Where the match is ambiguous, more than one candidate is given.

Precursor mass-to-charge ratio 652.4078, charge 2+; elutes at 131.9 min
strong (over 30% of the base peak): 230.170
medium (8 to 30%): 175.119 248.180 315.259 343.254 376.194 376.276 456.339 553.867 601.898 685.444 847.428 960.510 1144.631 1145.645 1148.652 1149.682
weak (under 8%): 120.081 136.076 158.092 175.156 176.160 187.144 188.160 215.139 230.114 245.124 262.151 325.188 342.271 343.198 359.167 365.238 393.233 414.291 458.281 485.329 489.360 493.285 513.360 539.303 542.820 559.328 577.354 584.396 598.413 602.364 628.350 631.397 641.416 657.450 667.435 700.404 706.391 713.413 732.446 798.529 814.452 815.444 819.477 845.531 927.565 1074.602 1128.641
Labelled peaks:
ion	m/z
y1 +K(+229.16)	376.276
y3 +SN	577.354
y4 +E	706.391
y5 +L	819.477
b1 +(+229.16)-L	343.254
b2 +A	414.291
b3 +A	485.329
b4 +L	598.413
a1	315.259
cleaved tag	230.170
Peptide: (+229.16)-LAALESNK(+229.16)
P(correct): 90%
Intensity explained: 37% | Protein match: Serine/threonine-protein kinase tousled-like 1 (TLK1, Q9UKI8) | Location: 221-228 | Protein's organism: Homo sapiens | Observed mass: 1302.801 Da
Likely co-fragmented peptide: (+229.16)-ILGATIENSR/2 at m/z 651.88, with y1 175.119, y2 262.151, y3 376.194, b2 456.339, b3 513.360, b4 584.396, b5 685.444, b6 798.529, y8 847.428, y9 960.510, b9 1128.641

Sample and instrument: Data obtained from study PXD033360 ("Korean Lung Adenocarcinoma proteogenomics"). The material is from Homo sapiens. The sample: material: lung tissue; clinical group: never-smoker lung adenocarcinoma without EGFR or ALK alteration; extract: tryptic peptides, high-pH reversed-phase fraction, global proteome; fraction: 12. Digestion enzyme: trypsin. Which instrument and fragmentation? Q Exactive and HCD.